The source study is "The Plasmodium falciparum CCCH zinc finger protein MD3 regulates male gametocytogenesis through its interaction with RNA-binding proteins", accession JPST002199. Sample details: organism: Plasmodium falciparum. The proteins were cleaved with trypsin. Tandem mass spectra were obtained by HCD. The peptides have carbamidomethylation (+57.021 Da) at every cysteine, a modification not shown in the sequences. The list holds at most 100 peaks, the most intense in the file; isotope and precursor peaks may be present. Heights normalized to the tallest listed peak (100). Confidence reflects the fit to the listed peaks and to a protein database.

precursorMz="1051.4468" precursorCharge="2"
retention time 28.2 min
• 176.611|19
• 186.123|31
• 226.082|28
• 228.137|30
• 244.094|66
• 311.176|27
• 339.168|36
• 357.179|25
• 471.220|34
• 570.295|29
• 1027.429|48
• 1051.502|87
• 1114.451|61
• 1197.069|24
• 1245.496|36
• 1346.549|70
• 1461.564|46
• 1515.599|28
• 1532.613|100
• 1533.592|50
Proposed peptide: ENINVADTMSSSDMNNTMK [0.99]
PTMs: none
Molecular formula: C81H136N24O35S3
Intensity explained: 73%
Cleavages seen: 9 of 18
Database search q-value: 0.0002
Measured neutral mass: 2100.879 Da
Residues whose order the peaks leave open: E1-N2, S11-K19
Ion assignments: b2-H2O 226.082, int. NI 228.137, b2 244.094, b3-H2O 339.168, b3 357.179, b4 471.220, b5 570.295, y9 1027.429, y10 1114.451, y11 1245.496, y12 1346.549, y13 1461.564, y14-NH3 1515.599, y14 1532.613